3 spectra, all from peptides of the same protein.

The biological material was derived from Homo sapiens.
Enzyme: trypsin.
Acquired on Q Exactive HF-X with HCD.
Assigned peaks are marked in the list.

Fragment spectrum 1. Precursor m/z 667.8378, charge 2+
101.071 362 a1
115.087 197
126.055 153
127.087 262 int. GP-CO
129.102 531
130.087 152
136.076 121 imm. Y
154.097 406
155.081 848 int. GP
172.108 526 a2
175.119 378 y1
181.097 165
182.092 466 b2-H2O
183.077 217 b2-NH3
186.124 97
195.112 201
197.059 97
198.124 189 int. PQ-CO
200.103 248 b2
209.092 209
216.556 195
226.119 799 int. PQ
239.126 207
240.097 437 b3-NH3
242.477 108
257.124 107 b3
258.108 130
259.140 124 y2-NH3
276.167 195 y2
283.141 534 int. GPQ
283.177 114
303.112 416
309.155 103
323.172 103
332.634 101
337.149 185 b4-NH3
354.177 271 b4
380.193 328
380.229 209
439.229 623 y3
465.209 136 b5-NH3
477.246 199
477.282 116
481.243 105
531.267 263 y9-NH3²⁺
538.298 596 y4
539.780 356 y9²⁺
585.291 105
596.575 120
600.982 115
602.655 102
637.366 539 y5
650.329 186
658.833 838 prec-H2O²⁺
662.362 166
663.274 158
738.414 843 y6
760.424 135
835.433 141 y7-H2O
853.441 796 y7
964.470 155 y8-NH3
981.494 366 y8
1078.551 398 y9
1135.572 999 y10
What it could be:
- QAGPQDTVVYTR 99%

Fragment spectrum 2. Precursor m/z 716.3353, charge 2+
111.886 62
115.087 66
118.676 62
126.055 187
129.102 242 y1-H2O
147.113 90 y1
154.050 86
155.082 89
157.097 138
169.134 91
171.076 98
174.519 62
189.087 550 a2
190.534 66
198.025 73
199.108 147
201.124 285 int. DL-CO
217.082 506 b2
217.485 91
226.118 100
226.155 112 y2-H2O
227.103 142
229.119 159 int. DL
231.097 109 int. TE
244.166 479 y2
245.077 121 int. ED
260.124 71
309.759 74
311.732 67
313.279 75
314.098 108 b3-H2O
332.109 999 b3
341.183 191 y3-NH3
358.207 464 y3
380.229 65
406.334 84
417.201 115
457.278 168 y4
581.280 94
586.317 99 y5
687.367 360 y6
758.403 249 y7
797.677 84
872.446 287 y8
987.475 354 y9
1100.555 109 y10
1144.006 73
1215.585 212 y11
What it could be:
- SEDLDNATEVNPK 99%

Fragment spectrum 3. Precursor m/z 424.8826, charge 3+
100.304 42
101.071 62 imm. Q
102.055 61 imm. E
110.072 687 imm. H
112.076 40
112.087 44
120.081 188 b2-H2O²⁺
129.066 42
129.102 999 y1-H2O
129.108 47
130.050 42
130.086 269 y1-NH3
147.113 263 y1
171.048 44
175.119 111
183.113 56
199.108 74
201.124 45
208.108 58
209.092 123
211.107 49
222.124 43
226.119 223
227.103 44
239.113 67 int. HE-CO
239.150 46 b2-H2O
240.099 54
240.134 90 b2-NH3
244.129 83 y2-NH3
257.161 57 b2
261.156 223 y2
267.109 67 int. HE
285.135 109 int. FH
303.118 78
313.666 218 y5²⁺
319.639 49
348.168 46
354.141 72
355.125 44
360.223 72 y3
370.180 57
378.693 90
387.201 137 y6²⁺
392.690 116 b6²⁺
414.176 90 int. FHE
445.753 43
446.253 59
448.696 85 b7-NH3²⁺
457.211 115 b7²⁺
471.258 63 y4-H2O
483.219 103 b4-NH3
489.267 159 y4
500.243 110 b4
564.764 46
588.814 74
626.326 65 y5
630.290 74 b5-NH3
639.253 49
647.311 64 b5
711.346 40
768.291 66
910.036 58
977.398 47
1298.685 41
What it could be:
- KQQDFHEVNK 99%

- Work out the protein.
  Sciellin (SCEL, O95171).

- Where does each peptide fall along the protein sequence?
  KQQDFHEVNK (26-35), SEDLDNATEVNPK (347-359), QAGPQDTVVYTR (571-582).

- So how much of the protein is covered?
  Of 688 residues, they cover 35 (5%).